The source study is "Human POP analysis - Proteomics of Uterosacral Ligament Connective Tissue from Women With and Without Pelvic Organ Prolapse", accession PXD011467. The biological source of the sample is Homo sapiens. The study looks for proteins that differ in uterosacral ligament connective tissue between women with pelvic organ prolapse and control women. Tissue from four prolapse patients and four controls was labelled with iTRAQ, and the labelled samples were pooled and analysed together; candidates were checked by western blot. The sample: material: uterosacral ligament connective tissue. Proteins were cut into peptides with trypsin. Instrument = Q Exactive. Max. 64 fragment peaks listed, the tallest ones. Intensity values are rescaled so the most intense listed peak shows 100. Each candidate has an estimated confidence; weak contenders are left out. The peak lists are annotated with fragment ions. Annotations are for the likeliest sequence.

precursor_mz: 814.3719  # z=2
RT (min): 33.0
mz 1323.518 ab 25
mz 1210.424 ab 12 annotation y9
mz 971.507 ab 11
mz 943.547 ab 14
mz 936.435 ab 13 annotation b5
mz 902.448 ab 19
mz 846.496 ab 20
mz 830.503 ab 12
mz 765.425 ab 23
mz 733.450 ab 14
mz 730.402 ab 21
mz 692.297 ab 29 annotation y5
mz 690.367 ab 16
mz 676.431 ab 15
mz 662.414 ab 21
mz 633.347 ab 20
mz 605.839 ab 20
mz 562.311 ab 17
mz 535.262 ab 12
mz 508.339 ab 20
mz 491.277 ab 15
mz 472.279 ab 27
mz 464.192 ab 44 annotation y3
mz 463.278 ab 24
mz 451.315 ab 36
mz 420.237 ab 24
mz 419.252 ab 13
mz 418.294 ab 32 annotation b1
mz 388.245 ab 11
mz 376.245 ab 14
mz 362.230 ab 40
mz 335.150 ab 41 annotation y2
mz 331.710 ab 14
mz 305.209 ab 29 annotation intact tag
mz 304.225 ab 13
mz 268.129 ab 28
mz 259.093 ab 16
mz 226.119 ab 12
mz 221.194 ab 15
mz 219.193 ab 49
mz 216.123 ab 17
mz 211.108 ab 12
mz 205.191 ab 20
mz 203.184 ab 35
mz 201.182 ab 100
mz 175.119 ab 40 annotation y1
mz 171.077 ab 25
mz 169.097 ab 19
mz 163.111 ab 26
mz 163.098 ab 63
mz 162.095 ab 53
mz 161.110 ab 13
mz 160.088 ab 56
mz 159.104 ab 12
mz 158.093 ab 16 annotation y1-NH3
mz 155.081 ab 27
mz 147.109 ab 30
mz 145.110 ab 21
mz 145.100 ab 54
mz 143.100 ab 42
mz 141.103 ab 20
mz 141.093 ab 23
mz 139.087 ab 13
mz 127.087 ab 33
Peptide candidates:
#1 (itraq8)-LNC(cam)EDIDEC(cam)R (high)
Theoretical neutral mass: 1626.7285 Da
Precursor mass error: +0.5 ppm
Backbone bonds with an ion: 5 of 9
Neutral mass: 1626.729 Da
Order not shown by the fragments: N2-D5, I6-D7